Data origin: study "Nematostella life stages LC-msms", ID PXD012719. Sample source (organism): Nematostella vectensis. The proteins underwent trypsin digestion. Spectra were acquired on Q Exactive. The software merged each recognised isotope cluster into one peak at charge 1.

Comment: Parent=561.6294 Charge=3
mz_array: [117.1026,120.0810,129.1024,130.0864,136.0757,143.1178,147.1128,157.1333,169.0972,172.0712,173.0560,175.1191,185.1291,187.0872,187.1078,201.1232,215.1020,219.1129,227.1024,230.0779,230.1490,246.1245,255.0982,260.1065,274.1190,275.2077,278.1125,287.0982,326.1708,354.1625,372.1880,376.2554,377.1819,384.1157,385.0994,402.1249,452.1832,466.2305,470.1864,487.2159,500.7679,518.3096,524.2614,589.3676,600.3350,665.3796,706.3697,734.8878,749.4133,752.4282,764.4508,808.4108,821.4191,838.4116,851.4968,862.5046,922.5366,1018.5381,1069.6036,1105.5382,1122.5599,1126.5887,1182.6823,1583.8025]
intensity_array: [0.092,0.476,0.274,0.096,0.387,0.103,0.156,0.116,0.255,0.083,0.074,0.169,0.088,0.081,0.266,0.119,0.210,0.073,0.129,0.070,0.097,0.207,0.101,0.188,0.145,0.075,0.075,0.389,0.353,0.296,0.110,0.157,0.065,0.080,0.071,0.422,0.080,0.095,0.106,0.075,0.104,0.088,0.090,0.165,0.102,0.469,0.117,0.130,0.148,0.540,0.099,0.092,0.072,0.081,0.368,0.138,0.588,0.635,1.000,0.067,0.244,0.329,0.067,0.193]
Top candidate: VDGNDIFAVYNVTKK, confident, 99%
Modified residues: none | Monoisotopic mass: 1681.8675 Da | Precursor mass error: -0.7 ppm | Source protein: 2-oxoisovalerate dehydrogenase subunit alpha (NEMVEDRAFT_v1g183894, A7RZV6) | Location: 296-310 | Residues whose order the peaks leave open: G3-D5, N11-V12
Annotation:
120.0810  imm(F)
129.1024  y1-H2O+
130.0864  y1-NH3+
136.0757  imm(Y)
147.1128  y1+
172.0712  int. GN
173.0560  int. DG
187.1078  a2+
201.1232  int. VT
215.1020  b2+
219.1129  int. FA
230.0779  int. ND
230.1490  int. TK
275.2077  y2+
278.1125  int. YN
287.0982  int. DGN
376.2554  y3+
377.1819  int. VYN
402.1249  int. DGND
589.3676  y5+
734.8878  y13++
752.4282  y6+
851.4968  y7+
922.5366  y8+
1069.6036  y9+
1182.6823  y10+
1583.8025  y14+